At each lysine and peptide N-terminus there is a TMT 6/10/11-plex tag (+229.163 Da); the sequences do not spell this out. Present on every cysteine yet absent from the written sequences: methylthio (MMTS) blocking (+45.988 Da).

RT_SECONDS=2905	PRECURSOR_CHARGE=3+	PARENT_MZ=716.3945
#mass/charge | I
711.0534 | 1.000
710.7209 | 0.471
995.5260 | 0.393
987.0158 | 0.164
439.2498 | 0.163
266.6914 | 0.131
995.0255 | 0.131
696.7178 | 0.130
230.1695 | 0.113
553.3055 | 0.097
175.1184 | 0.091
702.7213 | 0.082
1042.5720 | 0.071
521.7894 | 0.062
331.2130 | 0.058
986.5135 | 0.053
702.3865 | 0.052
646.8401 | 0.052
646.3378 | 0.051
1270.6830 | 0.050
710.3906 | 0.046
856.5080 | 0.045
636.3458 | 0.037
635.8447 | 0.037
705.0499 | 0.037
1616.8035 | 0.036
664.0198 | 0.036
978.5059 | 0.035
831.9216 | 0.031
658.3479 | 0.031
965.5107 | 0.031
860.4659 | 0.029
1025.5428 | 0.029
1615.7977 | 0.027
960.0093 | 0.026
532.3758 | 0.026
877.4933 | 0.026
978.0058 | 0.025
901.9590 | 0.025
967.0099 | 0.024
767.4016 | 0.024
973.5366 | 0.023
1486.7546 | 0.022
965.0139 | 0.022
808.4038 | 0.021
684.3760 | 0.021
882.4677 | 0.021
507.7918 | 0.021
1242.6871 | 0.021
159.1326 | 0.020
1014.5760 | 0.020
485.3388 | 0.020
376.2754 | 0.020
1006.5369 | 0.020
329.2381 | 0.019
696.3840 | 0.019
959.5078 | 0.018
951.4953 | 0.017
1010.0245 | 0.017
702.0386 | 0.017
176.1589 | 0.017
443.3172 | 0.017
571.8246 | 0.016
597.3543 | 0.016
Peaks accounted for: 175.1184 y1, 230.1695 tag ion, 266.6914 y2++, 329.2381 b1, 331.2130 y3++, 439.2498 y5++, 485.3388 b2, 521.7894 b7++, 532.3758 y2, 553.3055 y7++, 597.3543 b3-NH3, 635.8447 b9++, 636.3458 b9++ M+1, 646.3378 y9++, 646.8401 y9++ M+1, 710.3906 p-H2O+++, 710.7209 p-NH3+++, 711.0534 p-NH3+++ M+1, 767.4016 y11++, 808.4038 b12++, 831.9216 y12++, 856.5080 b5, 860.4659 y5-NH3, 877.4933 y5, 1006.5369 y6, 1014.5760 a7, 1025.5428 b7-NH3, 1042.5720 b7, 1242.6871 a9, 1270.6830 b9, 1486.7546 b11, 1615.7977 b12, 1616.8035 b12 M+1
Best candidate: VRELEGEVESEQ(deam)KR [0.99]
Modifications: deamidation on Q12
Chemical formula: C85[13C]8H157N23[15N]2O32
Mass error: -0.9 ppm
Intensity explained: 66%
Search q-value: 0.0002

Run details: Derived from Mus musculus. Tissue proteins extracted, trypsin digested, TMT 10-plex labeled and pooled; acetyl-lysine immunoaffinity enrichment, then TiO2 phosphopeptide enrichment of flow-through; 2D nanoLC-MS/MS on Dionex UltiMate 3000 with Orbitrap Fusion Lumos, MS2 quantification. Conditions of this sample: strain: C57BL/6J; material: quadriceps muscle; extract: TiO2 phosphopeptide enrichment (acetyl-lysine flow-through); sex: female; mixed groups: young, aged, aged + Corylin, pooled reference. Proteins were proteolysed with trypsin. The measurements were made on Orbitrap Fusion Lumos.